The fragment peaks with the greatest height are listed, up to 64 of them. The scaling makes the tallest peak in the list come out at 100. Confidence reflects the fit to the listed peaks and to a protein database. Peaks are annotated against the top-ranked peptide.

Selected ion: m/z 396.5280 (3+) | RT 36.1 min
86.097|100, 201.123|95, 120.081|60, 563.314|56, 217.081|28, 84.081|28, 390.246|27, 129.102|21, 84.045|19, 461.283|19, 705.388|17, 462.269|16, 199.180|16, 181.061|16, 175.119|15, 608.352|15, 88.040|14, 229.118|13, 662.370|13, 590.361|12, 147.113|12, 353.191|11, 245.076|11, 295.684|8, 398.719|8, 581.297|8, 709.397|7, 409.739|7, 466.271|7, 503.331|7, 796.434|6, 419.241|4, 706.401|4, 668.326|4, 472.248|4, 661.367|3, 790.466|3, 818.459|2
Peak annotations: E-H2O immonium = 84.045, K-NH3 immonium = 84.081, a1 = 88.040, F immonium = 120.081, y1-H2O = 129.102, y1 = 147.113, a2 = 217.081, b2 = 245.076, y7(2+) = 398.719, y4 = 461.283, y8(2+) = 472.248, y5 = 608.352, y6 = 709.397, y7 = 796.434
Sequences that fit: {"DEFSTFGTRK": "99%"}
PTMs: none; Formula: C52H78N14O18; Explained intensity: 35%; Bond coverage: 6 of 9; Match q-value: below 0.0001; Source protein: Calcium homeostasis endoplasmic reticulum protein (Cherp, Q8CGZ0); Taxon: Mus musculus; Precursor neutral mass: 1186.562 Da; Order taken from the database: D1-E2, G7-R9
Likely co-fragmented peptide: QELIDSISRK, charge 3, m/z 396.89; its peaks: y3 = 390.246, y4 = 503.331, y5 = 590.361, y6 = 705.388

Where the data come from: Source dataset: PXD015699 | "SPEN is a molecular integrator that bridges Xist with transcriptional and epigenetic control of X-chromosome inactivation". The sample under study is from Mus musculus. Sample details: material: nuclear extract; extract: GFP-trap immunoprecipitate. For digestion, trypsin was used. Instrument and fragmentation method: Q Exactive HF-X, HCD.